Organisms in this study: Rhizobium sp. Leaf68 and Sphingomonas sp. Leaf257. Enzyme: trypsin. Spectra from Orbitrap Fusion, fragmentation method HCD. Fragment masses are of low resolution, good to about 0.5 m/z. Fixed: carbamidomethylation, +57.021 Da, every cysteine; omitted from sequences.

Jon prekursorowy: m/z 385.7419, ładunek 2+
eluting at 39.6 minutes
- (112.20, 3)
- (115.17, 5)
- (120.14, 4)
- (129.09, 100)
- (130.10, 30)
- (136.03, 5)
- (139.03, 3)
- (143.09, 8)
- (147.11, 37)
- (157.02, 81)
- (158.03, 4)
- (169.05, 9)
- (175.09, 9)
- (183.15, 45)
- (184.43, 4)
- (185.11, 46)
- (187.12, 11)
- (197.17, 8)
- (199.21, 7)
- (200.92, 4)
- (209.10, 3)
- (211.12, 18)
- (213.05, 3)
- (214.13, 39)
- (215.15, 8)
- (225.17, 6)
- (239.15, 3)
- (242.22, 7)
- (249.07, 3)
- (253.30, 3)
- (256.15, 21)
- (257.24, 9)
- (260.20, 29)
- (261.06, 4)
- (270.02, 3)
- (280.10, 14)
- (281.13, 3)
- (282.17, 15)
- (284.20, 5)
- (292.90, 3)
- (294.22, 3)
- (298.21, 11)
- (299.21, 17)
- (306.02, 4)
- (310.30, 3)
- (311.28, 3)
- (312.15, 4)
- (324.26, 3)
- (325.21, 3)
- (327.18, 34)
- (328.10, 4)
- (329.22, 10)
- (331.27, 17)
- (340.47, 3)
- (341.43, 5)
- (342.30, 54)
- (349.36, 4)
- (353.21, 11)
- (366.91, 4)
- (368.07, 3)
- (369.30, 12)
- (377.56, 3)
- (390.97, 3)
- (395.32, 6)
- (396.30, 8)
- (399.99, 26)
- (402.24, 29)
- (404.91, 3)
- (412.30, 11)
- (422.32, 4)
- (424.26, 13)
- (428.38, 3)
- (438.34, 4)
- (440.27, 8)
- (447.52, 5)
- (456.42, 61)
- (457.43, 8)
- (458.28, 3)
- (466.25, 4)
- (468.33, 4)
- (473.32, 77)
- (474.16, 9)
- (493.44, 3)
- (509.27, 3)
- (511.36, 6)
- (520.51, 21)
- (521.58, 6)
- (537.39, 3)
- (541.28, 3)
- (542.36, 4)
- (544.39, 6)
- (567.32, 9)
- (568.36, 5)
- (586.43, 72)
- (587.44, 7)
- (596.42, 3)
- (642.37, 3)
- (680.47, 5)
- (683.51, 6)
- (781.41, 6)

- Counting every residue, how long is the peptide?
  Residue count: 8.

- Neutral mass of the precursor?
  It comes to 769.469 Da, via (m/z − 1.00728) × 2.

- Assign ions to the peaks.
  y1 147.11
y2 260.20
y3 331.27
y4 402.24
y5 473.32
y6 586.43
y7 683.51
y7++ 342.30
b2 185.11
b3 298.21
b4 369.30
b5 440.27
b6 511.36
y1-H2O 129.09
y2-H2O 242.22
b3-H2O 280.10
b5-H2O 422.32
a2 157.02
a5 412.30
y5 iso1 474.16
y6 iso1 587.44

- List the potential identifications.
  SPLAAALK (almost certain, 99%)

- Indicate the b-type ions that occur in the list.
  b2, b3, b4, b5 and b6.

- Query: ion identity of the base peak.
  At m/z 129.09 the ion is y1-H2O, which denotes the last residue (K), charge 1+ after loss of water.

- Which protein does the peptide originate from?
  DUF488 domain-containing protein (N4G62_09420, A0ABU5LQN3, Sphingomonas sanguinis), residues 46 to 53 (not unique: other genes encoding it, 2).

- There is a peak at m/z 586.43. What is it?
  That's y6 at m/z 586.43, in other words the last 6 residues (LAAALK), charge 1+.